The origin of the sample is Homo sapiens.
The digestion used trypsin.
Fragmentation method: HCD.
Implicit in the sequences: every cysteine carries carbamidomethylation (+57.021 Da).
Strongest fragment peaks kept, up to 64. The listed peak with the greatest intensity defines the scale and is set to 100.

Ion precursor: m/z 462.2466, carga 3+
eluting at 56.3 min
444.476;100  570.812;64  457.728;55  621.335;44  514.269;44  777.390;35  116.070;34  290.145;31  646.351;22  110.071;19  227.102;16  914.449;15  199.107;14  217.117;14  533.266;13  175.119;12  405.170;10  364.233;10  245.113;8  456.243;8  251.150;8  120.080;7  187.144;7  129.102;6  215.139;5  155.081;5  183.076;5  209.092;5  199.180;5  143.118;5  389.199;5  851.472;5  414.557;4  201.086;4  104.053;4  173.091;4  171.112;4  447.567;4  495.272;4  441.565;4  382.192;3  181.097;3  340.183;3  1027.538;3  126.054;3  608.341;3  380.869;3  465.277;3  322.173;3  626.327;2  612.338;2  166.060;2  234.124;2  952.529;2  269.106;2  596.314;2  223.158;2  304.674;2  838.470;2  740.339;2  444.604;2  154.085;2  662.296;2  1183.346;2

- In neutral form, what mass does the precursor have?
  With 1.00728 as the proton mass, (m/z − 1.00728) × 3 = 1383.718 Da.

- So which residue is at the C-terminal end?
  R = arginine.

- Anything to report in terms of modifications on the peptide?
  Yes. On the peptide: acetylation on the N-terminus.

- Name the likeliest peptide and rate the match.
  [Acetyl]-TTLLHMLKDDR [0.99]

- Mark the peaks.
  [(104.053, "imm M"), (110.071, "imm H"), (116.070, "a1"), (175.119, "y1"), (187.144, "internal TL-CO"), (215.139, "internal TL"), (217.117, "a2"), (227.102, "b2-H2O"), (245.113, "b2"), (251.150, "internal LH"), (269.106, "internal HM"), (290.145, "y2"), (304.674, "b5^2"), (340.183, "b3-H2O"), (364.233, "internal LLH"), (382.192, "internal LHM"), (389.199, "y6^2"), (405.170, "y3"), (414.557, "y10^3"), (456.243, "precursor-H2O^3"), (457.728, "y7^2"), (465.277, "internal TLLH"), (495.272, "internal LLHM"), (514.269, "y8^2"), (533.266, "y4"), (570.812, "y9^2"), (608.341, "b5"), (621.335, "y10^2"), (646.351, "y5"), (777.390, "y6"), (914.449, "y7"), (1027.538, "y8")]